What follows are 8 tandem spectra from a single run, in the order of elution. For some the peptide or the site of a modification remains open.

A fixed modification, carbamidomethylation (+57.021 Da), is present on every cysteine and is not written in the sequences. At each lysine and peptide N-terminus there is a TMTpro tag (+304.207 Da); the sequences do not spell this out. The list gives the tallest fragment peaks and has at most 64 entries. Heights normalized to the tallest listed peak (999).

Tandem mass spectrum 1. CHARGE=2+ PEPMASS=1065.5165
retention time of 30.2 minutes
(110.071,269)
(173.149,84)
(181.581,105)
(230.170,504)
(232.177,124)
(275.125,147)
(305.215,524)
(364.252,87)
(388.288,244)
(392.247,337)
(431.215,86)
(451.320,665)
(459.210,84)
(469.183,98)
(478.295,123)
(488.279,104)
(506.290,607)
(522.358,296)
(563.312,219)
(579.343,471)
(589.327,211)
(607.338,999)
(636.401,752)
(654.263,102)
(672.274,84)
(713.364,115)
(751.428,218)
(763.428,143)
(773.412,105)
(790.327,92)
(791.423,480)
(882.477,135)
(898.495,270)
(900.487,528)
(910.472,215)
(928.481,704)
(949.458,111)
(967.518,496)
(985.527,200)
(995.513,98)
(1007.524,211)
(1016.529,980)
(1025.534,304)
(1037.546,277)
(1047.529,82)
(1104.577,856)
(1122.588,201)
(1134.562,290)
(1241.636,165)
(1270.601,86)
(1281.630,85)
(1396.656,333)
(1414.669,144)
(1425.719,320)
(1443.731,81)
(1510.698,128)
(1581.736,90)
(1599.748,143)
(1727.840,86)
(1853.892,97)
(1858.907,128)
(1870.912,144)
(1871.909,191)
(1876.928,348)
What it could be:
* SNTPSHHS[Phospho]FDNAK	0.98
Error: -0.2 ppm; Organism: Plasmodium falciparum; Precursor neutral mass: 2129.018 Da
Interpreted peaks: 110.071 imm H, 275.125 int. HH, 305.215 tag ion, 364.252 a1, 392.247 b1, 451.320 y1, 459.210 int. PSHH, 478.295 a2, 488.279 b2-H2O, 506.290 b2, 522.358 y2, 579.343 a3, 589.327 b3-H2O, 607.338 b3, 636.401 y3, 713.364 y10-H3PO4++, 751.428 y4, 763.428 a5, 773.412 b5-H2O, 791.423 b5, 898.495 y5, 900.487 a6, 910.472 b6-H2O, 928.481 b6, 967.518 y6-H3PO4, 1016.529 precursor-H3PO4++, 1047.529 b7-H2O, 1104.577 y7-H3PO4, 1134.562 b8-H3PO4, 1241.636 y8-H3PO4, 1281.630 b9-H3PO4, 1396.656 b10-H3PO4, 1425.719 y10-H3PO4, 1510.698 b11-H3PO4, 1581.736 b12-H3PO4

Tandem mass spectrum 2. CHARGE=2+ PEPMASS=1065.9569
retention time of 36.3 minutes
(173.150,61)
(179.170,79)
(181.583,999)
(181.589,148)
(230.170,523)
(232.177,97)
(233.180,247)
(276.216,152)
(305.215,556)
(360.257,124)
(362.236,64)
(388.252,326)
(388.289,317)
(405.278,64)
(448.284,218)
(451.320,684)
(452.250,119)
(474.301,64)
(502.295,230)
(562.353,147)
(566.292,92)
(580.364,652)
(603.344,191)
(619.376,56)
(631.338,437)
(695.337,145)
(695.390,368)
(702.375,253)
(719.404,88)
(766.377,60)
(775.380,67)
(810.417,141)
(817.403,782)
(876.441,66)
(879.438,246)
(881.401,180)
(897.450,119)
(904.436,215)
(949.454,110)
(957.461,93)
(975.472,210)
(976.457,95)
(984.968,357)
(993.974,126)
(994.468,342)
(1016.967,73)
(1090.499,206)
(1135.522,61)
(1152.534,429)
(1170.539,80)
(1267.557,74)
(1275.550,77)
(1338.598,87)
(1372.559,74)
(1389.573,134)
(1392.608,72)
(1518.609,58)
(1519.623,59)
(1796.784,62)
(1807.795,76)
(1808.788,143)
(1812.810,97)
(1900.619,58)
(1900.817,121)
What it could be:
* M[Oxidation]NEADSADS[Phospho]DDEK	0.70
* M[Oxidation]NEADS[Phospho]ADSDDEK	0.30
Precursor neutral mass: 2129.899 Da
Interpreted peaks for the leading candidate: 305.215 tag ion, 451.320 y1, 452.250 b1, 502.295 b2-CH4SO, 562.353 y2-H2O, 566.292 b2, 580.364 y2, 631.338 b3-CH4SO, 695.337 b3, 695.390 y3, 702.375 b4-CH4SO, 766.377 b4, 810.417 y4, 817.403 b5-CH4SO, 879.438 y5-H3PO4, 881.401 b5, 904.436 b6-CH4SO, 975.472 b7-CH4SO, 994.468 y6-H3PO4, 1016.967 precursor-H3PO4++, 1090.499 b8-CH4SO, 1152.534 y8-H3PO4, 1267.557 y9-H3PO4, 1338.598 y10-H3PO4

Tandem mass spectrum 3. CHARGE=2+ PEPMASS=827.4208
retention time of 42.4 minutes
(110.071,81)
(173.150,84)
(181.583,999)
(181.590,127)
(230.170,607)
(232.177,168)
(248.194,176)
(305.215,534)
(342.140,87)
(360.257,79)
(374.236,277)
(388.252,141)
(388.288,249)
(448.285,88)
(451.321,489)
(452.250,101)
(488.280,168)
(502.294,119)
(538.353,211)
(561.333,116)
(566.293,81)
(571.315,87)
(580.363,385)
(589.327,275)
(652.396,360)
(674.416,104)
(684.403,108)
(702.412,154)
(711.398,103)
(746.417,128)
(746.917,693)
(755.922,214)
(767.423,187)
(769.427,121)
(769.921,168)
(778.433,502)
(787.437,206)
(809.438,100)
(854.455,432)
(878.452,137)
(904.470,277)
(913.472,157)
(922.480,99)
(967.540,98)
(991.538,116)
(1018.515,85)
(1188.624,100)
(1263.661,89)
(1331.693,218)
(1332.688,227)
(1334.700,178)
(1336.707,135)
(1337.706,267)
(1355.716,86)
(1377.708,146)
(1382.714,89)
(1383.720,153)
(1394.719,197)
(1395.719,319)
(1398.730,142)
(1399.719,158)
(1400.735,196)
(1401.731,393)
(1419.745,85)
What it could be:
* S[Phospho]NTISDNSK	0.95
Error: +0.2 ppm; Organism: Plasmodium falciparum; Precursor neutral mass: 1652.827 Da
Interpreted peaks: 305.215 tag ion, 451.321 y1, 488.280 b2-H3PO4, 538.353 y2, 589.327 b3-H3PO4, 652.396 y3, 702.412 b4-H3PO4, 767.423 y4, 778.433 precursor-H3PO4++, 854.455 y5, 904.470 b6-H3PO4, 967.540 y6, 1018.515 b7-H3PO4

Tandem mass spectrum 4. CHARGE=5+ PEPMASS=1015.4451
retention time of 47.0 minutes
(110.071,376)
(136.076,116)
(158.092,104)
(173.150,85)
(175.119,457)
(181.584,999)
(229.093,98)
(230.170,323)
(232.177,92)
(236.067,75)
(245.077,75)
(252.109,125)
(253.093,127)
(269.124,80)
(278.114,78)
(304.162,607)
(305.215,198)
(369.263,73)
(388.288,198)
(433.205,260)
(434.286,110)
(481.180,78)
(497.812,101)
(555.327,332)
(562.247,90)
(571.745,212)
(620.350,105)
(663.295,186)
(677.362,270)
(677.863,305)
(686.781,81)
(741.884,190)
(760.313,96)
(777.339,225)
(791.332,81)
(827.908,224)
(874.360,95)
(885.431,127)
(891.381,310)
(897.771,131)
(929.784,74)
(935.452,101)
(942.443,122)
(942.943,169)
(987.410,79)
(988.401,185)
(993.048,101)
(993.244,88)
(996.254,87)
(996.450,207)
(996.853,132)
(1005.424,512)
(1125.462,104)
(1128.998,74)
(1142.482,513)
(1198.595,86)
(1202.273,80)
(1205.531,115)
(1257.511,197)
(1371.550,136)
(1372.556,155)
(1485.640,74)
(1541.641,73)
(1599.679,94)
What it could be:
* KEQDEDEGDNDEEDKNS[Phospho]NNNYNLNDHNNNTEEER	0.70
* KEQDEDEGDNDEEDKNSNNNY[Phospho]NLNDHNNNTEEER	0.25
Organism: Plasmodium falciparum; Precursor neutral mass: 5072.189 Da
Interpreted peaks for the leading candidate: 110.071 imm H, 136.076 imm Y, 158.092 y1-NH3, 175.119 y1, 229.093 int. NN, 245.077 int. DE, 252.109 int. HN, 253.093 int. DH, 278.114 int. NY, 304.162 y2, 305.215 tag ion, 369.263 b1++, 433.205 y3, 481.180 int. NDHN, 497.812 b3++, 555.327 b4++, 562.247 y4, 571.745 y9++, 663.295 y5, 677.362 b6++, 677.863 b6++ isotope, 741.884 b7++, 760.313 y6-NH3, 777.339 y6, 791.332 y13-NH3++, 827.908 b9++, 874.360 y7-NH3, 891.381 y7, 942.443 b11++, 942.943 b11++ isotope, 987.410 y8-H2O, 988.401 y8-NH3, 1005.424 y8, 1125.462 y9-NH3, 1128.998 b14++, 1142.482 y9, 1257.511 y10, 1371.550 y11, 1372.556 y11 isotope

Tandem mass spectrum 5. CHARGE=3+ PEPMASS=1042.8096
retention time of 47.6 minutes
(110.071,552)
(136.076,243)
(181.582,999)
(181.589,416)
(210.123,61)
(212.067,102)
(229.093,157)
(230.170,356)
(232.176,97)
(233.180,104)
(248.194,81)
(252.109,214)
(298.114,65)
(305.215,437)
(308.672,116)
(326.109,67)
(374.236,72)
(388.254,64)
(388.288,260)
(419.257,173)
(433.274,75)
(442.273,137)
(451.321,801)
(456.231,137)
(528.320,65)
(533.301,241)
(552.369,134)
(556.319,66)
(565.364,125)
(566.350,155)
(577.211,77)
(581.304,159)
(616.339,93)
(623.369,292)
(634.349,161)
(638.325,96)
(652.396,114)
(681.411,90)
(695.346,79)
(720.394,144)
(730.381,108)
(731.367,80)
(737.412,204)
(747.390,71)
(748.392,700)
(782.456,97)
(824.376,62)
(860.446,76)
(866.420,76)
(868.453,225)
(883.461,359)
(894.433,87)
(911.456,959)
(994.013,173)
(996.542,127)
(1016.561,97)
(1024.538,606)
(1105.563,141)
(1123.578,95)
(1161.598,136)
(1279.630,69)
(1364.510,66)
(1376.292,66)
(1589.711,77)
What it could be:
* NNTNYIHNNNNNSSSS[Phospho]VMNGDK	0.45
* NNTNYIHNNNNNSSS[Phospho]SVMNGDK	0.30
* NNTNYIHNNNNNSS[Phospho]SSVMNGDK	0.15
* NNTNYIHNNNNNS[Phospho]SSSVMNGDK	0.10
Organism: Plasmodium falciparum; Precursor neutral mass: 3125.407 Da
Interpreted peaks for the leading candidate: 110.071 imm H, 136.076 imm Y, 229.093 int. NN, 252.109 int. HN, 305.215 tag ion, 419.257 b1, 451.321 y1, 533.301 b2, 566.350 y2, 581.304 b7++, 616.339 b3-H2O, 623.369 y3, 634.349 b3, 638.325 b8++, 695.346 b9++, 720.394 a4, 730.381 b4-H2O, 731.367 b4-NH3, 737.412 y4, 748.392 b4, 868.453 y5, 883.461 a5, 894.433 b5-NH3, 911.456 b5, 996.542 a6, 1024.538 b6, 1123.578 y8-H3PO4, 1161.598 b7

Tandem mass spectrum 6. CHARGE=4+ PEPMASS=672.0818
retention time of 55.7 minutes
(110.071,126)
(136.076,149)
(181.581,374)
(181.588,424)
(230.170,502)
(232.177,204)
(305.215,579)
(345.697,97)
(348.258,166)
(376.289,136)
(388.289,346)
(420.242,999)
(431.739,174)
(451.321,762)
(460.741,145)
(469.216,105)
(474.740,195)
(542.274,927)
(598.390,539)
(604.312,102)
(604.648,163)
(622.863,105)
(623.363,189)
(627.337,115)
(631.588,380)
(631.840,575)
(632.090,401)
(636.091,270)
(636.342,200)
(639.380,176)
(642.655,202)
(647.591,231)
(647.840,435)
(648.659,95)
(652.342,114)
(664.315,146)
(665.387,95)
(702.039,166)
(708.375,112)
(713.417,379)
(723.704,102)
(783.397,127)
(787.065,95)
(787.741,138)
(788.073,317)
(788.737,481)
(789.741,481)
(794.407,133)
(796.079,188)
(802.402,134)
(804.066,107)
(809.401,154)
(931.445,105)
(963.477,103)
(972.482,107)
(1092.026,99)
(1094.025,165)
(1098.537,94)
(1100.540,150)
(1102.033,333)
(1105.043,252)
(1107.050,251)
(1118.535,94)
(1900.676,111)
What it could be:
* DNREEYM[Oxidation]KS[Phospho]DDFK	0.90
* DNREEY[Phospho]M[Oxidation]KSDDFK	0.05
Error: +0.2 ppm; Organism: Plasmodium falciparum; Precursor neutral mass: 2684.298 Da
Interpreted peaks for the leading candidate: 136.076 imm Y, 305.215 tag ion, 345.697 b3++, 420.242 b1, 451.321 y1, 474.740 b5++, 598.390 y2, 647.591 precursor-H3PO4++++, 647.840 precursor-H3PO4++++ isotope, 665.387 y6-H3PO4++, 713.417 y3, 802.402 b4-NH3, 931.445 b5-NH3

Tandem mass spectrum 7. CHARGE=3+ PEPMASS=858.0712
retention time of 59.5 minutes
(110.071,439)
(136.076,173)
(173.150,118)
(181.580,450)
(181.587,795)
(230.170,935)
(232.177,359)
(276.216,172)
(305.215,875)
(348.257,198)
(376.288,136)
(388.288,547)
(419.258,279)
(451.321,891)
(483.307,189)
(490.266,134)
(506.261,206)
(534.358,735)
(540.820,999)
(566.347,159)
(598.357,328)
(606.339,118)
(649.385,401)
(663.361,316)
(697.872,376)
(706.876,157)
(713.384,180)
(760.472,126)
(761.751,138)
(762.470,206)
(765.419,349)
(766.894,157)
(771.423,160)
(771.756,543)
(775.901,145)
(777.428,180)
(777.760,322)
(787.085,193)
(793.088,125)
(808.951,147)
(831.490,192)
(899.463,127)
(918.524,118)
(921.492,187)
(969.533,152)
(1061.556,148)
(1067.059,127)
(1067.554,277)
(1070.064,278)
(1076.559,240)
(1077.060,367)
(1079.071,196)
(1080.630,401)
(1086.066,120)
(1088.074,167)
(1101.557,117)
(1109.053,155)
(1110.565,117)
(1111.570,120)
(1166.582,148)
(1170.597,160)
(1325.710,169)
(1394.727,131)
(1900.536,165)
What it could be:
* NKNDMNS[Phospho]SS[Phospho]LDM[Oxidation]K	0.50
* NKNDMNS[Phospho]S[Phospho]SLDM[Oxidation]K	0.25
* NKNDMNSS[Phospho]S[Phospho]LDM[Oxidation]K	0.20
Organism: Plasmodium falciparum; Precursor neutral mass: 2571.192 Da
Interpreted peaks for the leading candidate: 305.215 tag ion, 419.258 b1, 451.321 y1, 483.307 b3++, 534.358 y2-CH4SO, 540.820 b4++, 598.357 y2, 606.339 b5++, 649.385 y3-CH4SO, 663.361 b6++, 697.872 b7-H3PO4++, 713.384 y3, 762.470 y4-CH4SO, 1080.630 b4, 1325.710 b6, 1394.727 b7-H3PO4

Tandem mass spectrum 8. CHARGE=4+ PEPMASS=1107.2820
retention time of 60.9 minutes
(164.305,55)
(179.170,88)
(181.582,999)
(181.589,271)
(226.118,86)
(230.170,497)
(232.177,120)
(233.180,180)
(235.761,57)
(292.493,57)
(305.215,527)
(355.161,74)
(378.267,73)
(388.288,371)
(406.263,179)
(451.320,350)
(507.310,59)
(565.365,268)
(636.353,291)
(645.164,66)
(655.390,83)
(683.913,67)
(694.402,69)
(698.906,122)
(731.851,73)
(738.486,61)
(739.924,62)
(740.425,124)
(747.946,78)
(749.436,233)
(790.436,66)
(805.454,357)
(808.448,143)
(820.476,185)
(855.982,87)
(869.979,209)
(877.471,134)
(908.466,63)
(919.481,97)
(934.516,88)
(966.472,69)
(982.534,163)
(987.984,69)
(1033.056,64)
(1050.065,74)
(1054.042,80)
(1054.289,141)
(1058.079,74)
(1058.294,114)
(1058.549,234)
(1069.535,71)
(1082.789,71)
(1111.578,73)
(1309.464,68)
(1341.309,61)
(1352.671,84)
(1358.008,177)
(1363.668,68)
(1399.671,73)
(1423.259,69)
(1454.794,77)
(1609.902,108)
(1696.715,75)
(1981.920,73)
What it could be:
* TTELANKQDEPQEENGNEDT[Phospho]SKS[Phospho]NENK	0.80
* TTELANKQDEPQEENGNEDTS[Phospho]KS[Phospho]NENK	0.15
Organism: Plasmodium falciparum; Precursor neutral mass: 4425.099 Da
Interpreted peaks for the leading candidate: 305.215 tag ion, 355.161 int. EPQ, 378.267 a1, 406.263 b1, 451.320 y1, 507.310 b2, 565.365 y2, 636.353 b3, 655.390 y6-H3PO4++, 683.913 b7++, 694.402 y3, 698.906 y7-H3PO4++, 747.946 b8++, 749.436 b4, 790.436 y4-H2O, 805.454 b9++, 808.448 y4, 820.476 b5, 869.979 b10++, 877.471 y5-H3PO4, 934.516 b6, 982.534 b12++, 1082.789 precursor-H3PO4++++, 1111.578 b14++, 1609.902 b9

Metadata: Species sampled: Plasmodium falciparum 3D7. The sample: strain: 3D7; material: schizonts; treatment: compound 2 for 2 h then washout for 15 min; extract: phosphopeptides (SMOAC TiO2 and Fe-NTA), high pH reversed-phase fraction; tmt mix: PKG-GFP control, pkg T695A and pkg T695E lines (rapamycin treated), 3 biological x 2 technical replicates; fraction: 4. The digesting enzyme was trypsin. Setup: Orbitrap Eclipse, HCD.